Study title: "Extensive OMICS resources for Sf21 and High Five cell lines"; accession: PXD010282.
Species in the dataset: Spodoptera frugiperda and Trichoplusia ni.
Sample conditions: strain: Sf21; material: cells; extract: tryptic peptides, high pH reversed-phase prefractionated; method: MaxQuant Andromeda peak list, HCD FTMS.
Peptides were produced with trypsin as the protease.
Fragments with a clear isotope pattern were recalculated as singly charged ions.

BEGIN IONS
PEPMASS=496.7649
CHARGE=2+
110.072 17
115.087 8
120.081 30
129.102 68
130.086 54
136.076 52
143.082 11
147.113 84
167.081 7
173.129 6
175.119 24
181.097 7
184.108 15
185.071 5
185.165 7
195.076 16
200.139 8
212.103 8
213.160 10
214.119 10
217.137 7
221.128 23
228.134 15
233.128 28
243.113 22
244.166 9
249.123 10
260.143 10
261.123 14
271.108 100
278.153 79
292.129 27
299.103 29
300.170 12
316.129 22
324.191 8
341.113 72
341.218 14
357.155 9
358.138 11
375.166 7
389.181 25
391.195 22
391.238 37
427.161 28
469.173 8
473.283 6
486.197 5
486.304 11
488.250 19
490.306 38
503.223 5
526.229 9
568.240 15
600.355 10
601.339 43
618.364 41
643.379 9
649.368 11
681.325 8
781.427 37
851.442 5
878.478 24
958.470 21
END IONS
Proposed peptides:
  NPYQVIMK [99%]
Chemical formula: C45H73N11O12S | Monoisotopic mass: 991.5161 Da | Cleavages seen: 7 of 7 | Precursor neutral mass: 991.515 Da | Residues whose order the peaks leave open: none
Fragment assignments:
ion	m/z
y1-H2O	129.102
y1-NH3	130.086
Imm-Y	136.076
y1	147.113
a2	184.108
internal VI-CO	185.165
b2-NH3	195.076
internal QV-CO	200.139
b2	212.103
internal VI	213.160
internal QV	228.134
y2-H2O	260.143
y2-NH3	261.123
y2	278.153
internal YQ	292.129
internal QVI	341.218
b3-H2O	357.155
b3-NH3	358.138
b3	375.166
internal PYQ	389.181
internal YQV	391.195
y3	391.238
y4-NH3	473.283
b4-NH3	486.197
parent-NH3++	488.250
y4	490.306
b4	503.223
y5-NH3	601.339
y5	618.364
y6	781.427
y7	878.478